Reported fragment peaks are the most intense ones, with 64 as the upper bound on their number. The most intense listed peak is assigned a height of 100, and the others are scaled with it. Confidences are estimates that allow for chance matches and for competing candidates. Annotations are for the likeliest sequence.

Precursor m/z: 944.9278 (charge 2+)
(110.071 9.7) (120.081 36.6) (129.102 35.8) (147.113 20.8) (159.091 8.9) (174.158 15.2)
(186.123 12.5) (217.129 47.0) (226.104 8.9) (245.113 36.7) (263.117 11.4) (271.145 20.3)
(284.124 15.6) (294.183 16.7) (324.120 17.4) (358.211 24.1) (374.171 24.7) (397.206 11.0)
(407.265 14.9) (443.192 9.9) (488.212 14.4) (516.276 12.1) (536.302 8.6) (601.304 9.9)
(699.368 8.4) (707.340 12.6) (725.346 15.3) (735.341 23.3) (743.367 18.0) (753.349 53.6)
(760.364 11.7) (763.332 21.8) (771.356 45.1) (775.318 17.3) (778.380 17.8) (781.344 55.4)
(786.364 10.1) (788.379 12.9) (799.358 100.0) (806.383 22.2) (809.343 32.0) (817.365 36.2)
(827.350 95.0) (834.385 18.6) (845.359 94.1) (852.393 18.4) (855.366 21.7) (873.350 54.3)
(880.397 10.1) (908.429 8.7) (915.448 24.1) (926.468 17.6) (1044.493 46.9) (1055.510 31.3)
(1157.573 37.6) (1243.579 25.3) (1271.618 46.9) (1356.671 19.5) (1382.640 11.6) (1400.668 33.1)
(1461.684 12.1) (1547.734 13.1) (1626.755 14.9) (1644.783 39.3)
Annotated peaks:
y1+ +K 147.11
y2+ +F 294.18
y3+ +L 407.27
y4+ +E 536.30
y5+ +Y 699.37
y7+ +DT 915.45
y8+ +E 1044.49
y9+ +L 1157.57
y10+ +N 1271.62
y11+ +E 1400.67
y12+ +F 1547.73
y13+ +P 1644.78
y14++ +D 880.40
b7+ 845.36
y1-H2O+ 129.10
y11-H2O+ 1382.64
y13-H2O+ 1626.76
b3-H2O+ 324.12
b7-H2O+ 827.35
int(PFE) 374.17
int(PFEN) 488.21
imm. F 120.08
Likeliest peptide: EDPFENLEDTYELFK, 0.99
Modified residues: none
Calculated monoisotopic mass: 1887.8414 Da
Cleavages seen: 13 of 14
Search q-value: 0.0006
Specificity: one end was not made by the enzyme

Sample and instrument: Proteins were subjected to digestion with trypsin.